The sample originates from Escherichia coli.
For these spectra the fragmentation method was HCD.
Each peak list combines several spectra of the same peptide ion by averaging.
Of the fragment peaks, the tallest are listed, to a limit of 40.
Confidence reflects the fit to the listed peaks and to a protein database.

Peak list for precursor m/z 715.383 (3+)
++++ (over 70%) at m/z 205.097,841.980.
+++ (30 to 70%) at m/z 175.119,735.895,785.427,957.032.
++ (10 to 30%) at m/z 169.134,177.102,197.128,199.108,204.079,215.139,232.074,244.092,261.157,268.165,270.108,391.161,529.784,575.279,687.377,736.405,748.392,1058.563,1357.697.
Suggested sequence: FGADALVLALDVRIDEQGNK 90%
Share of listed intensity explained: 62%; Protein match: 1-(5-phosphoribosyl)-5-[(5-phosphoribosylamino)methylideneamino] imidazole-4-carboxamide isomerase (hisA, P10371); Protein positions: 119-138; Order taken from the database: F1-G2, A3-D4, A9-D11, V12-D15, E16-G18, N19-K20
Ion assignments: 841.98 = y15 2+, 205.10 = b2, 735.90 = y13 2+, 785.43 = b15 2+, 1058.56 = y9, 177.10 = a2, 575.28 = b6, 391.16 = b4, 1357.70 = y12, 736.41 = y13 2+ 13C, 529.78 = y9 2+, 244.09 = internal GAD, 261.16 = y2